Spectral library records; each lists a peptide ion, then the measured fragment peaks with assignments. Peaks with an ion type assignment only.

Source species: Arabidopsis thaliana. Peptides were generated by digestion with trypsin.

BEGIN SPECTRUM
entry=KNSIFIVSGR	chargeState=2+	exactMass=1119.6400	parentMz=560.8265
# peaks
175.120:0.291 = y1; 226.118:0.189 = b2-NH3; 319.172:0.224 = y3; 418.243:0.335 = y4; 531.324:0.316 = y5; 552.311:0.450 = parent-NH3²⁺; 678.393:0.821 = y6; 878.507:0.884 = y8
992.550:1.000 = y9
END SPECTRUM
How sure: 0.99